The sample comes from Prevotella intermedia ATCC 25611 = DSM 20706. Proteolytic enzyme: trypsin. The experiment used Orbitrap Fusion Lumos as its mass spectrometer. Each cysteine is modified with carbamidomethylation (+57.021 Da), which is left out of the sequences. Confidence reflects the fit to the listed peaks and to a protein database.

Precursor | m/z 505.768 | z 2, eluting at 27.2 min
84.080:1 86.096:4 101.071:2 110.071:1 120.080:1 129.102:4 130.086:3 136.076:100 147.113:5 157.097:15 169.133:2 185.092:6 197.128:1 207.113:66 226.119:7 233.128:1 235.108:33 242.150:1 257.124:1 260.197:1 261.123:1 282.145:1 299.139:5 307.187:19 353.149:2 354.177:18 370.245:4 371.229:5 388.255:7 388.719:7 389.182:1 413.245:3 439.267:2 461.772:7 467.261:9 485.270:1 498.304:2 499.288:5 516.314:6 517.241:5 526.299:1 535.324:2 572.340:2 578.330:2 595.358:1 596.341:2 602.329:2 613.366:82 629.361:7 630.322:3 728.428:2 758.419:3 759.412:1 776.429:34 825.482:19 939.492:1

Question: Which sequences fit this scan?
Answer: AYYPQQIK [confident, 99%]

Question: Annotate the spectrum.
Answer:
147.11 → y1+
260.20 → y2+
388.26 → y3+
516.31 → y4+
613.37 → y5+
307.19 → y5++
776.43 → y6+
388.72 → y6++
939.49 → y7+
235.11 → b2+
129.10 → y1-H2O+
130.09 → y1-NH3+
370.25 → y3-H2O+
371.23 → y3-NH3+
498.30 → y4-H2O+
499.29 → y4-NH3+
596.34 → y5-NH3+
207.11 → a2+
226.12 → int PQ
233.13 → int YP-CO
242.15 → int QI
257.12 → int QQ
261.12 → int YP
354.18 → int PQQ
389.18 → int YPQ
467.26 → int PQQI
517.24 → int YPQQ
84.08 → imm K-NH3
86.10 → imm L/I
101.07 → imm Q
136.08 → imm Y

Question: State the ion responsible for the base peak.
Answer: The ion imm Y gives the peak at m/z 136.076; it corresponds to the immonium ion of tyrosine.

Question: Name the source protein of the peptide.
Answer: Cell envelope biogenesis protein LolA (CTM58_10055, A0A2M8TQ75), residues 155 to 162; number of other genes with the same peptide: 3.

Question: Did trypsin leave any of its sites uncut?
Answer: None present.

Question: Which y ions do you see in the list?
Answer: y1, y2, y3, y4, y5, y6 and y7.